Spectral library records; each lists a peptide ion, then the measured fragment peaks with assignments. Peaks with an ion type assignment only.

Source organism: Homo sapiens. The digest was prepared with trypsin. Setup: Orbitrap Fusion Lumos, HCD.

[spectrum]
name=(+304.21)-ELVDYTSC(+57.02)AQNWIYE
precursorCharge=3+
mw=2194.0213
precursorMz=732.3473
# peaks
136.076 | 100% imm Y
148.061 | 18% y1
159.092 | 26% imm W
200.103 | 3% int(AQ)
243.109 | 5% int(QN)
248.070 | 4% int(SC(+57.02))
273.135 | 6% int(NW-CO)
301.129 | 6% int(NW)
311.124 | 52% y2
314.146 | 4% int(AQN)
319.107 | 2% int(SC(+57.02)A)
360.134 | 5% int(C(+57.02)AQ)
414.214 | 3% int(NWI)
429.188 | 3% int(QNW)
434.257 | 13% b1
447.166 | 3% int(SC(+57.02)AQ)
500.225 | 3% int(AQNW)
547.341 | 30% b2
618.415 | 3% a3
646.409 | 30% b3
761.436 | 78% b4
896.502 | 5% a5
924.499 | 33% b5
1007.535 | 4% b6-H2O
1025.546 | 17% b6
1094.567 | 8% b7-H2O
1112.578 | 9% b7
1244.613 | 3% a8
1254.596 | 4% b8-H2O
1272.608 | 5% b8
1343.645 | 10% b9
1471.702 | 5% b10
1585.745 | 6% b11
Confidence in the match: confident

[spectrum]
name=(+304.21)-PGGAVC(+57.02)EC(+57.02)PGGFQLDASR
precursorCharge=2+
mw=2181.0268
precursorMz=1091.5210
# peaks
158.093 | 5% y1-NH3
175.119 | 25% y1
262.151 | 9% y2
305.214 | 41% whole tag
333.188 | 100% y3
431.188 | 5% y4-NH3
448.215 | 20% y4
459.289 | 18% b2
487.230 | 6% int(PGGFQ)
516.311 | 23% b3
559.352 | 20% a4
561.299 | 11% y5
587.347 | 57% b4
658.421 | 11% a5
686.416 | 49% b5
689.357 | 13% y6
818.452 | 7% a6
836.424 | 10% y7
846.446 | 18% b6
893.447 | 10% y8
947.493 | 7% a7
950.468 | 15% y9
975.489 | 39% b7
1030.495 | 9% y10-NH3
1047.519 | 95% y10
1082.517 | 23% p-H2O^2+
1107.522 | 20% a8
1135.516 | 73% b8
1190.524 | 6% y11-NH3
1207.549 | 55% y11
1336.592 | 19% y12
1346.608 | 7% b11
1465.685 | 6% a12
1493.680 | 13% b12
1496.620 | 69% y13
1595.688 | 35% y14
1621.738 | 10% b13
1666.725 | 18% y15
1723.747 | 22% y16
1780.763 | 21% y17
1849.848 | 17% b15
Confidence in the match: confident

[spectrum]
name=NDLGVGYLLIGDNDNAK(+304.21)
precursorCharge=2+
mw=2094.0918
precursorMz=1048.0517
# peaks
136.076 | 8% imm Y
171.113 | 5% int(LG)
202.082 | 5% a2
230.077 | 27% b2
305.214 | 17% whole tag
325.150 | 5% b3-H2O
334.176 | 20% int(GYL)
343.161 | 25% b3
383.156 | 10% b4-NH3
400.183 | 28% b4
447.261 | 6% int(GYLL)
451.320 | 63% y1
471.257 | 6% a5
499.250 | 9% b5
522.357 | 20% y2
539.246 | 6% b6-NH3
556.273 | 5% b6
636.401 | 43% y3
719.338 | 10% b7
751.426 | 10% y4
865.469 | 24% y5
927.493 | 6% b9-H2O
980.498 | 11% y6
1019.511 | 6% y7-H2O
1020.496 | 13% y7-NH3
1037.518 | 100% y7
1150.601 | 42% y8
1263.686 | 35% y9
1376.767 | 10% y10
Confidence in the match: confident